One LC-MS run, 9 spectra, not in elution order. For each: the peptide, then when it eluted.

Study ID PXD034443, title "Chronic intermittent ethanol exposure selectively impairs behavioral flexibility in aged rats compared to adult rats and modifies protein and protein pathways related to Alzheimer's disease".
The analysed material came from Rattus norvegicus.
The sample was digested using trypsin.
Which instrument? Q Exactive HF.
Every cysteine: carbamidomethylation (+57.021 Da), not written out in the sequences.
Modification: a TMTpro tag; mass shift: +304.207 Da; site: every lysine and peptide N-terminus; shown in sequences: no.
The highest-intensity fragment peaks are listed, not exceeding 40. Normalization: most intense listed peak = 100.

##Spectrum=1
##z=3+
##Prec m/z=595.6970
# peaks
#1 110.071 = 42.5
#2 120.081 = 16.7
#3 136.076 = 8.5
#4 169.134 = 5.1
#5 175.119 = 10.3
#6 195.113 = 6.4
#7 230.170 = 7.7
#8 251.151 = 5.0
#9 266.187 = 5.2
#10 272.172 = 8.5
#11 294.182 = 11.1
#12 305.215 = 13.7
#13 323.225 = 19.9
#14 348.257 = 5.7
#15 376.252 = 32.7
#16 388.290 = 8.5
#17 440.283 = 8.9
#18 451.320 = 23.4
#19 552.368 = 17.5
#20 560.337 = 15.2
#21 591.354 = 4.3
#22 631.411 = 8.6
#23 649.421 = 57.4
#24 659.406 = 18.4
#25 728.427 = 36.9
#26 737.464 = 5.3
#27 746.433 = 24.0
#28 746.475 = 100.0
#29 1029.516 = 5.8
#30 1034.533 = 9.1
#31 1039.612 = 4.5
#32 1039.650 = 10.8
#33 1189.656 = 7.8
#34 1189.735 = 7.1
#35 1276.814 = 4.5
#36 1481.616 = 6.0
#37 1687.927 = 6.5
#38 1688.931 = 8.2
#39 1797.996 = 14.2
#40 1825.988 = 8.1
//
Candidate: APSVSPPVPPTK (firm)
Peak identities: y1 (451.320) | y2 (552.368) | y3 (649.421) | y4 (746.475) | y7 (1039.650) | b1 (376.252) | b3 (560.337) | b4 (659.406) | b5 (746.433) | b8 (1039.612) | y3-H2O (631.411) | b5-H2O (728.427) | a1 (348.257) | int PP (195.113) | int PPV (294.182) | tag ion (305.215)
Eluted at 62.8 min

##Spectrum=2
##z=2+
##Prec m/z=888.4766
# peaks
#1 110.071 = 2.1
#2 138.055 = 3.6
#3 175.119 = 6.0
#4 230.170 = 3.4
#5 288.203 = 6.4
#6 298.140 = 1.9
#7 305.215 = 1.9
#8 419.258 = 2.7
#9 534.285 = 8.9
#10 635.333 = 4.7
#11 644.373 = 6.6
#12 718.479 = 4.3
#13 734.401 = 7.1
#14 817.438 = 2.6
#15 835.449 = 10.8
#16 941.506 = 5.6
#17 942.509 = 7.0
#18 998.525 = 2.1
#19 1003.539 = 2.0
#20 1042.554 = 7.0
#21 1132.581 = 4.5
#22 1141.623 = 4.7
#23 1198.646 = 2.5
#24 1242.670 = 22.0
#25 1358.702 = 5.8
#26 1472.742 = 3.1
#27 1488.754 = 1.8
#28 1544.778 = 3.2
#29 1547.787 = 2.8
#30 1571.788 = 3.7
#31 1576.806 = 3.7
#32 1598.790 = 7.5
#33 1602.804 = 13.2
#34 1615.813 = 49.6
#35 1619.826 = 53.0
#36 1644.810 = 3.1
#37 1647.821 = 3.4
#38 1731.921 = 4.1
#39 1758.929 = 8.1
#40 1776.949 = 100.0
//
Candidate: NDTVTPAELNELR (firm)
Peak identities: y1 (175.119) | y2 (288.203) | y5 (644.373) | y8 (941.506) | y9 (1042.554) | y10 (1141.623) | y11 (1242.670) | b1 (419.258) | b2 (534.285) | b3 (635.333) | b4 (734.401) | b5 (835.449) | b7 (1003.539) | b8 (1132.581) | b11 (1488.754) | b5-H2O (817.438) | int PAE (298.140) | tag ion (305.215)
Eluted at 64.7 min

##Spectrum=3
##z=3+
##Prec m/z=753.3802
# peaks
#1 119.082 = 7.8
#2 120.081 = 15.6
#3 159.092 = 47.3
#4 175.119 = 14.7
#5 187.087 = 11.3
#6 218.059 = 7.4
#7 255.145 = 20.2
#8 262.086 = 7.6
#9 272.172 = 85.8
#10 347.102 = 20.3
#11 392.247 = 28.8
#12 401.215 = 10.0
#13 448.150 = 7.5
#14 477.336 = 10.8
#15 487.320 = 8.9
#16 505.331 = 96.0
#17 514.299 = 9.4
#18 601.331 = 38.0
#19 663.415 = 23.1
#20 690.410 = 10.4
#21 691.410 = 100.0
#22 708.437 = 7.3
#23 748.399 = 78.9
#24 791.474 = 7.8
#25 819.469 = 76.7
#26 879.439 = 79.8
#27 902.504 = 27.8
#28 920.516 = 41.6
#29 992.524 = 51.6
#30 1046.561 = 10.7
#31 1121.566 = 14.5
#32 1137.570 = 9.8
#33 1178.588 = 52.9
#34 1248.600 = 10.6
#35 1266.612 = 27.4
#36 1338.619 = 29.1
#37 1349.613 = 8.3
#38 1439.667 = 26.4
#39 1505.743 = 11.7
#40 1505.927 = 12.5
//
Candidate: SLWQTCGELMFSLEPR (firm)
Peak identities: y1 (175.119) | y2 (272.172) | y3 (401.215) | y4 (514.299) | y5 (601.331) | y6 (748.399) | y7 (879.439) | y8 (992.524) | y9 (1121.566) | y10 (1178.588) | y11 (1338.619) | y12 (1439.667) | b1 (392.247) | b2 (505.331) | b3 (691.410) | b4 (819.469) | b5 (920.516) | b7 (1137.570) | b8 (1266.612) | y2-NH3 (255.145) | b2-H2O (487.320) | b5-H2O (902.504) | b8-H2O (1248.600) | a2 (477.336) | a3 (663.415) | a4 (791.474) | int CG (218.059) | int TC (262.086) | int CGE (347.102) | int TCGE (448.150) | immonium F (120.081) | immonium W (159.092)
Eluted at 97.1 min

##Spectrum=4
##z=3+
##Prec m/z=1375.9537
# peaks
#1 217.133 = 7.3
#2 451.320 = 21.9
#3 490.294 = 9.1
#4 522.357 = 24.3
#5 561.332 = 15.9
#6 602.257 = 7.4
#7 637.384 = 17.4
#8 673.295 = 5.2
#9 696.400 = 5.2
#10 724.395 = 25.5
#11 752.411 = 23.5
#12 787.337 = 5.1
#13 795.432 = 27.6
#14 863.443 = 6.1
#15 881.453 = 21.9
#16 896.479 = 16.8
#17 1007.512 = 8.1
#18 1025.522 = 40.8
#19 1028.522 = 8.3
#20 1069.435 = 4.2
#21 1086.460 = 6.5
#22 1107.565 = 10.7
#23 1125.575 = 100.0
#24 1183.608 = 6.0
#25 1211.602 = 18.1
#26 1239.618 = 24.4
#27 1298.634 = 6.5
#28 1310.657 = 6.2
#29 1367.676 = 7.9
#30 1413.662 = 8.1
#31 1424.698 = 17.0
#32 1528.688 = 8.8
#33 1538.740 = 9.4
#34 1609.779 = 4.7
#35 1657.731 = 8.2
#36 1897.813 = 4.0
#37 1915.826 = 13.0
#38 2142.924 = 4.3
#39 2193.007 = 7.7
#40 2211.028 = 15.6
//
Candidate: GQAYATEWSDDESGNPFGGNEANGGANPFEDDAK (firm)
Peak identities: y1 (451.320) | y2 (522.357) | y3 (637.384) | y4 (752.411) | y5 (881.453) | y6 (1028.522) | y7 (1125.575) | y8 (1239.618) | y9 (1310.657) | y10 (1367.676) | y11 (1424.698) | y12 (1538.740) | y13 (1609.779) | y19 (2211.028) | b2 (490.294) | b3 (561.332) | b4 (724.395) | b5 (795.432) | b6 (896.479) | b7 (1025.522) | b8 (1211.602) | b9 (1298.634) | b10 (1413.662) | b11 (1528.688) | b12 (1657.731) | b15 (1915.826) | y5-H2O (863.443) | y7-H2O (1107.565) | y19-H2O (2193.007) | b7-H2O (1007.512) | b15-H2O (1897.813) | b17-NH3 (2142.924) | a4 (696.400) | a8 (1183.608) | int PFGGNE (602.257)
Eluted at 84.8 min

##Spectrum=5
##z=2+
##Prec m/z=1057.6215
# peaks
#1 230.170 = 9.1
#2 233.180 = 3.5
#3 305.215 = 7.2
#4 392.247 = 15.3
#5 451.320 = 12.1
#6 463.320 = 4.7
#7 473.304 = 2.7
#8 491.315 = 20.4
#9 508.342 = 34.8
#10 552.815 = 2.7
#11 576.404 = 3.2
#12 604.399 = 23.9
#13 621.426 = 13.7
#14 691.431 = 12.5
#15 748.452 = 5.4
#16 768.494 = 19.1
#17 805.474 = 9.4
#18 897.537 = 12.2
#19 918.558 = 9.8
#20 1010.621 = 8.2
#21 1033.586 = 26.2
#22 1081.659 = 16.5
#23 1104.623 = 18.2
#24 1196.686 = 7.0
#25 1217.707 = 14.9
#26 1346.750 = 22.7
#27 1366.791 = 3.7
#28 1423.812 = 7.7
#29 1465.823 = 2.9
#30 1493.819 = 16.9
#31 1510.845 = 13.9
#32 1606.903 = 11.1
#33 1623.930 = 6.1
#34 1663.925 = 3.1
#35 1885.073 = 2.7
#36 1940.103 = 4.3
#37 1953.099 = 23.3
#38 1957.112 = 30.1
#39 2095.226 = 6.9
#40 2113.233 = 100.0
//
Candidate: SVISGGLDALEFIGK (firm)
Peak identities: y1 (451.320) | y2 (508.342) | y3 (621.426) | y4 (768.494) | y5 (897.537) | y6 (1010.621) | y7 (1081.659) | y8 (1196.686) | y10 (1366.791) | y11 (1423.812) | y12 (1510.845) | y13 (1623.930) | b1 (392.247) | b2 (491.315) | b3 (604.399) | b4 (691.431) | b5 (748.452) | b6 (805.474) | b7 (918.558) | b8 (1033.586) | b9 (1104.623) | b10 (1217.707) | b11 (1346.750) | b12 (1493.819) | b13 (1606.903) | b14 (1663.925) | b2-H2O (473.304) | a2 (463.320) | a3 (576.404) | a12 (1465.823) | tag ion (305.215)
Eluted at 99.2 min

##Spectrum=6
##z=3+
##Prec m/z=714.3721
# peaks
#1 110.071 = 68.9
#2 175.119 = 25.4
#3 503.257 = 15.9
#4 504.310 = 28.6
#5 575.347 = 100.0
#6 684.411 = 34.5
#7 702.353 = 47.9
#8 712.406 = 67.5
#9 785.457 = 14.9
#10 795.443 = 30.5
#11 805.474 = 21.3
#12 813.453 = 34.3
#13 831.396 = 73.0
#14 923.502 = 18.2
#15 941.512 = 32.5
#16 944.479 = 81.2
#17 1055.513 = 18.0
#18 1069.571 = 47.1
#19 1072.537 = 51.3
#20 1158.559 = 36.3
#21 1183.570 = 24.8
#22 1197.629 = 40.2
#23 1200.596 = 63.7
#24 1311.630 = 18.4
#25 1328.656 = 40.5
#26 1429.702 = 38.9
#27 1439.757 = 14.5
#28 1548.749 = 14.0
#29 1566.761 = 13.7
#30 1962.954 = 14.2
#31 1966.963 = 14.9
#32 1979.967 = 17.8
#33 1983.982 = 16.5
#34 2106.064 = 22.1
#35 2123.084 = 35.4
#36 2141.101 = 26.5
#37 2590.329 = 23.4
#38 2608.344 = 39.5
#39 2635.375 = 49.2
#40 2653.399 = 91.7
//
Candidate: QAAHTQQQLEAQAQER (firm)
Peak identities: y1 (175.119) | y4 (503.257) | y6 (702.353) | y7 (831.396) | y8 (944.479) | y9 (1072.537) | y10 (1200.596) | y11 (1328.656) | y12 (1429.702) | y13 (1566.761) | b2 (504.310) | b3 (575.347) | b4 (712.406) | b5 (813.453) | b6 (941.512) | b7 (1069.571) | b8 (1197.629) | b10 (1439.757) | y9-NH3 (1055.513) | y10-NH3 (1183.570) | y11-NH3 (1311.630) | y13-H2O (1548.749) | b5-H2O (795.443) | b6-H2O (923.502) | a4 (684.411) | a5 (785.457) | precursor (2141.101) | immonium H (110.071)
Eluted at 30.5 min

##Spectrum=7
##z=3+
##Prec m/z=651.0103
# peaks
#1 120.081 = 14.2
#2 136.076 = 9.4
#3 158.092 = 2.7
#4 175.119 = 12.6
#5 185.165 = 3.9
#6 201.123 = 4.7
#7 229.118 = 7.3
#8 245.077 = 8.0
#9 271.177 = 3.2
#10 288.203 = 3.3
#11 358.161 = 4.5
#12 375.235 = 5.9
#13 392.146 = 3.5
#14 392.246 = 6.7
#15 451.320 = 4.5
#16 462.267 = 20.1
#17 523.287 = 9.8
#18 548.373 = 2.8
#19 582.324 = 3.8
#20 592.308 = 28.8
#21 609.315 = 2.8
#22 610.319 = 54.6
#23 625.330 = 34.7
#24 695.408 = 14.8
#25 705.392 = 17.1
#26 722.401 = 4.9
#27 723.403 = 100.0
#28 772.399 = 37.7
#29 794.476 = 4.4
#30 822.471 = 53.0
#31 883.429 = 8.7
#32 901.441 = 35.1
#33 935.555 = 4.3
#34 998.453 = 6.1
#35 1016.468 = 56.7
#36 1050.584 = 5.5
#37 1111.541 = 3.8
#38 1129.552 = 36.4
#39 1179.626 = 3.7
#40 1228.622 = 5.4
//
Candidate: SMSLVLDEFYSSLR (firm)
Peak identities: y1 (175.119) | y2 (288.203) | y3 (375.235) | y4 (462.267) | y5 (625.330) | y6 (772.399) | y7 (901.441) | y8 (1016.468) | y9 (1129.552) | y10 (1228.622) | b1 (392.246) | b2 (523.287) | b3 (610.319) | b4 (723.403) | b5 (822.471) | b6 (935.555) | b7 (1050.584) | b8 (1179.626) | y1-NH3 (158.092) | y2-NH3 (271.177) | y7-H2O (883.429) | y8-H2O (998.453) | y9-H2O (1111.541) | b3-H2O (592.308) | b4-H2O (705.392) | a3 (582.324) | a4 (695.408) | a5 (794.476) | int SL (201.123) | int LD (229.118) | int DE (245.077) | int LDE (358.161) | int DEF (392.146) | immonium F (120.081) | immonium Y (136.076)
Eluted at 101.1 min

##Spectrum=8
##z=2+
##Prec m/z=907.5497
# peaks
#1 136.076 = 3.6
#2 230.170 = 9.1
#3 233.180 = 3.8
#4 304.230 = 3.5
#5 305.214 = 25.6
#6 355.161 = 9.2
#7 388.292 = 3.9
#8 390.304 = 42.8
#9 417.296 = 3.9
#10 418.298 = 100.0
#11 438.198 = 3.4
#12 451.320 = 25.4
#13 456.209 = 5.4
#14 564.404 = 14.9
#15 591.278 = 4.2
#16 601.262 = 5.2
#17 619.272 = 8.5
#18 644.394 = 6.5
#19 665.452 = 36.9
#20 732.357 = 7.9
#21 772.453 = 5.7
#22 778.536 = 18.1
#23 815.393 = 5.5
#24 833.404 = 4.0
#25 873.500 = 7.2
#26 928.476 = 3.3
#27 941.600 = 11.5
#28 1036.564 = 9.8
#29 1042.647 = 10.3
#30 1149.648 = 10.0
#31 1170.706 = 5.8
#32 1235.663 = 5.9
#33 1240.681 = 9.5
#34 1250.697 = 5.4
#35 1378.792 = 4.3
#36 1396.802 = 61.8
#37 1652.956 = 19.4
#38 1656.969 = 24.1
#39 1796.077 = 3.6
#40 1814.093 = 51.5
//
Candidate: IPEQTYITLK (firm)
Peak identities: y1 (451.320) | y2 (564.404) | y3 (665.452) | y4 (778.536) | y5 (941.600) | y6 (1042.647) | y7 (1170.706) | y9 (1396.802) | b1 (418.298) | b3 (644.394) | b4 (772.453) | b5 (873.500) | b6 (1036.564) | b7 (1149.648) | b8 (1250.697) | y9-H2O (1378.792) | a1 (390.304) | precursor (1814.093) | int PEQ (355.161) | int PEQT (456.209) | int PEQTY (619.272) | int PEQTYI (732.357) | immonium Y (136.076) | tag ion (305.214)
Eluted at 79.4 min

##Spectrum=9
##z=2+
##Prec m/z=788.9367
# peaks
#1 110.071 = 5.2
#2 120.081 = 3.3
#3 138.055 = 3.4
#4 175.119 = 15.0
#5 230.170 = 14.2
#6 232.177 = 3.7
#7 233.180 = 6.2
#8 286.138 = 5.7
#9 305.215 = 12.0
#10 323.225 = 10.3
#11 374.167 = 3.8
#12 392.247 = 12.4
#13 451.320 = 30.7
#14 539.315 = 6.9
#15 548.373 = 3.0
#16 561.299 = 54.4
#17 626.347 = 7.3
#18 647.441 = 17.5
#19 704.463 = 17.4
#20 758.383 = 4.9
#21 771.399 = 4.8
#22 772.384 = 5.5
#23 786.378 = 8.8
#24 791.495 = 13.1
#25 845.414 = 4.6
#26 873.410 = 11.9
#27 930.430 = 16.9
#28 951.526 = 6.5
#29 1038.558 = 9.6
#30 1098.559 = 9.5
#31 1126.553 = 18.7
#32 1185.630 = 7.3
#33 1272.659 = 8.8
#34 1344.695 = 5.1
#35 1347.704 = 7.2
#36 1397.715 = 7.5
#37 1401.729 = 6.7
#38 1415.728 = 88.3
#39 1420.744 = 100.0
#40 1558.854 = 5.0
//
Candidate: SFSCSGPVK (firm)
Peak identities: y1 (451.320) | y3 (647.441) | y4 (704.463) | y5 (791.495) | y6 (951.526) | y7 (1038.558) | y8 (1185.630) | b1 (392.247) | b2 (539.315) | b3 (626.347) | b4 (786.378) | b5 (873.410) | b6 (930.430) | b8 (1126.553) | a4 (758.383) | a5 (845.414) | a8 (1098.559) | immonium F (120.081) | tag ion (305.215)
Eluted at 50.3 min